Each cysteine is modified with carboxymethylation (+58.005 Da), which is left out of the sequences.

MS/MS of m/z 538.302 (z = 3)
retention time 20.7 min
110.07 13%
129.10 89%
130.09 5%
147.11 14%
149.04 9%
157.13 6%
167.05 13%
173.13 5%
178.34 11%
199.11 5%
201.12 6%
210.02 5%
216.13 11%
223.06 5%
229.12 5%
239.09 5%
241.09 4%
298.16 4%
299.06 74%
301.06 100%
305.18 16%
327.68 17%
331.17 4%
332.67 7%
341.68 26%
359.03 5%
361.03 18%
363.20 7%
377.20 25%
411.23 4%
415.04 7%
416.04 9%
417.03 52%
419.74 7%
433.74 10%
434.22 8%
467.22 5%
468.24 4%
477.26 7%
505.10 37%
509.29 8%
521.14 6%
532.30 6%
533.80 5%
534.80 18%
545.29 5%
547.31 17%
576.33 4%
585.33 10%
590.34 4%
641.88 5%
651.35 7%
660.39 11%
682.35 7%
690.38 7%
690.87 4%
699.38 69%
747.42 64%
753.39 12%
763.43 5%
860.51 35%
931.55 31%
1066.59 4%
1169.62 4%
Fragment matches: 147.11 = y(1)+ +K; 305.18 = y(3)+ +SA; 434.22 = y(4)+ +E; 547.31 = y(5)+ +L; 660.39 = y(6)+ +I; 747.42 = y(7)+ +S; 860.51 = y(8)+ +I; 931.55 = y(9)+ +A; 534.80 = y(10)++ +H; 585.33 = y(11)++ +T; 699.38 = y(13)++ +DL; 763.43 = y(14)++ +K; 509.29 = y(14)+++; 216.13 = b(2)+ +SK; 331.17 = b(3)+ +D; 545.29 = b(5)+ +LT; 682.35 = b(6)+ +H; 341.68 = b(6)++; 753.39 = b(7)+ +A; 377.20 = b(7)++; 433.74 = b(8)++ +I; 477.26 = b(9)++ +S; 1066.59 = b(10)+ +I; 533.80 = b(10)++; 590.34 = b(11)++ +L; 129.10 = y(1)-H2O+; 130.09 = y(1)-NH3+; 201.12 = y(2)-NH3+; 576.33 = y(11)-H2O++; 690.38 = y(13)-H2O++; 690.87 = y(13)-NH3++; 199.11 = b(2)-NH3+; 332.67 = b(6)-H2O++; 532.30 = prec-H2O+++; 229.12 = int. DL; 110.07 = immonium H
Likeliest peptide: SKDLTHAISILESAK
Posterior probability: 99%
Mods: none; Backbone bonds with an ion: 13 of 14; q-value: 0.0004; Neutral mass: 1611.884 Da

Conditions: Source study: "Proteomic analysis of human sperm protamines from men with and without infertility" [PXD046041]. The sample analysed here came from Homo sapiens. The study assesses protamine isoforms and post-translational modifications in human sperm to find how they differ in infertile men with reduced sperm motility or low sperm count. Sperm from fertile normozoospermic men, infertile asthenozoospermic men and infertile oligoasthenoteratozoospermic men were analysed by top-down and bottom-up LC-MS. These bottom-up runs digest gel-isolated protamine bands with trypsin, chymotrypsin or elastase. Sample details: material: sperm; extract: acid-extracted protamines, gel bands of protamine 1 and 2. The peptides result from digestion with trypsin. The instrument in this experiment was Orbitrap Fusion Lumos.